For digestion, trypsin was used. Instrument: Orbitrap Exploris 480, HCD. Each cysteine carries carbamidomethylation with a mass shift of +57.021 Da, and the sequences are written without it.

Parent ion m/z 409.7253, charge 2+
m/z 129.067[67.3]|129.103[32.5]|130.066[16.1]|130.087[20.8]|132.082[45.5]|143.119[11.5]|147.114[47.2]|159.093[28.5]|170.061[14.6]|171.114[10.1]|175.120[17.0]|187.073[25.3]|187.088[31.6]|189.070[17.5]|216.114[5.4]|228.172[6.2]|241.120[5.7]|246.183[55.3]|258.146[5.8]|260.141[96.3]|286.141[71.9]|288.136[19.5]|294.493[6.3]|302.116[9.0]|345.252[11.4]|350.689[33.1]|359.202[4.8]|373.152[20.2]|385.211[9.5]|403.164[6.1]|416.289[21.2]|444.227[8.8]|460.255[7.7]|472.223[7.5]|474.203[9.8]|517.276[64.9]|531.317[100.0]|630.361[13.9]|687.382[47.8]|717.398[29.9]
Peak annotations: 129.103 [y1-H2O+], 130.087 [y1-NH3+], 143.119 [internal AV-CO], 147.114 [y1+], 159.093 [immonium W], 171.114 [internal AV], 187.073 [internal DA], 228.172 [y2-H2O+], 246.183 [y2+], 260.141 [a2+], 286.141 [internal DAV], 288.136 [b2+], 302.116 [internal WD], 345.252 [y3+], 350.689 [y6-NH3++], 359.202 [y6++], 373.152 [internal WDA], 385.211 [internal DAVV], 403.164 [b3+], 416.289 [y4+], 472.223 [internal WDAV], 474.203 [b4+], 531.317 [y5+], 717.398 [y6+]
Best match: TWDAVVK
ID confidence: 99%
Next best: n/a
PTMs: none | Elemental formula: C38H59N9O11 | Mass error: +3.2 ppm | Share of listed intensity explained: 65% | Bonds covered: 6 of 6 | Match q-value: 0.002 | Observed mass: 817.436 Da | Residues whose order the peaks leave open: none